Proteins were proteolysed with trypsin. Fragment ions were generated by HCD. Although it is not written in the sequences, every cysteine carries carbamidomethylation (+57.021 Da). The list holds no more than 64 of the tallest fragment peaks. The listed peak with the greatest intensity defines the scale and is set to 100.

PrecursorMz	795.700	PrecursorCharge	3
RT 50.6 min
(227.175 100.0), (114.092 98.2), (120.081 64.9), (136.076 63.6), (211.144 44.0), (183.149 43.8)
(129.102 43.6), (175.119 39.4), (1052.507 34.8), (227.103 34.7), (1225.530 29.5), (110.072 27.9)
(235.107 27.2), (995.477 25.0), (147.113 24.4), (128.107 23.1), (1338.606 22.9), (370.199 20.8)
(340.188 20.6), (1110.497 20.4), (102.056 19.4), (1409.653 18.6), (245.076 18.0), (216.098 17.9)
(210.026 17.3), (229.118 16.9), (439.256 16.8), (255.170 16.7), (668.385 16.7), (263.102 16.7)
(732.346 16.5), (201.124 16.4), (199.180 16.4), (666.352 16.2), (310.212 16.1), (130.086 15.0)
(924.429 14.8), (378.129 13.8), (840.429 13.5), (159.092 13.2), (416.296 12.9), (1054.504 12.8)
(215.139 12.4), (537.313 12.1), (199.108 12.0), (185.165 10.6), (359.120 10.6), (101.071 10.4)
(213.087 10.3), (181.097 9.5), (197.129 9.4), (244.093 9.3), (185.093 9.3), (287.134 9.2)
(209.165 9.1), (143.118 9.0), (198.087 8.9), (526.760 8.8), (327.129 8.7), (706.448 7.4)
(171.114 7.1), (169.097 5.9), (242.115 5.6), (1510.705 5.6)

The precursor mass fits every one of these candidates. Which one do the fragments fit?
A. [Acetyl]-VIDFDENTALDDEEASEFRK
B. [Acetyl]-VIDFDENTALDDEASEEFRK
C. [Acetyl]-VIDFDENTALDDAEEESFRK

Candidate C. Ion matches (b and y): 10 for A, 9 for B and 12 for C.

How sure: 99%
Explained peaks: 147.113 = y1, 537.313 = y4, 666.352 = y5, 924.429 = y7, 995.477 = y8, 1110.497 = y9, 1225.530 = y10, 1338.606 = y11, 1409.653 = y12, 1510.705 = y13, 255.170 = b2, 370.199 = b3, 129.102 = y1-18, 130.086 = y1-17, 114.092 = a1, 227.175 = a2, 287.134 = internal-NTA, 359.120 = internal-DEN, 378.129 = internal-DFD, 102.056 = imm. E, 120.081 = imm. F